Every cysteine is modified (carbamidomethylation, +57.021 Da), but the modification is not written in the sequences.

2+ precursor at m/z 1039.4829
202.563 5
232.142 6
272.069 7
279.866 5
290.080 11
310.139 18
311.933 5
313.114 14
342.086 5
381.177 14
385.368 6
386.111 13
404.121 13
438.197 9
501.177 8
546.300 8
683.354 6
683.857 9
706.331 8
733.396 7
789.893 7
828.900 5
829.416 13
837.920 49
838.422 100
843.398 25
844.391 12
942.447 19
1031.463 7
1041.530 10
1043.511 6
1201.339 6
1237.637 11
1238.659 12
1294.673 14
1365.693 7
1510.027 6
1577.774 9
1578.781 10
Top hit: [Formyl]-TCNPPDAGPVVVHCSAGVGR
How sure: 0.85
Modified residues: formylation on the N-terminus; Formula: C85H136N28O29S2; Theoretical neutral mass: 2076.9469 Da; Precursor mass error: +2.1 ppm; Matched intensity: 57%; Neutral mass: 2076.951 Da; Residues the ladder does not order: T1-C2, P5-D6, P9-V10, S15-V18, G19-R20
What each peak is:
y2+ 232.14
y6+ 546.30
y7+ 706.33
y8+ 843.40
y9+ 942.45
y10+ 1041.53
y12+ 1237.64
y13+ 1294.67
y14+ 1365.69
y14++ 683.35
y16+ 1577.77
y17++ 837.92
b2+ 290.08
b3+ 404.12
b4+ 501.18
y17-NH3++ 829.42
b2-H2O+ 272.07
b3-H2O+ 386.11
internal PPD 310.14
internal PPDA 381.18
internal PPDAG 438.20
y16+ isotope 1578.78

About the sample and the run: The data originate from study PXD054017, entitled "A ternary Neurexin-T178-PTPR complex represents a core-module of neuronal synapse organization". The study covers Mus musculus and Rattus norvegicus. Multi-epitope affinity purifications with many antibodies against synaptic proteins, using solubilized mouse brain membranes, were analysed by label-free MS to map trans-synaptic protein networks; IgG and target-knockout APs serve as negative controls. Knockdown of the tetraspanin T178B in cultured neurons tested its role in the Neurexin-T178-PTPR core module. The sample: genotype: T178B knockdown (shRNA); treatment: affinity purification with anti-PTPRS; method: Q Exactive HF-X, HCD top25. Protease for the digest: trypsin.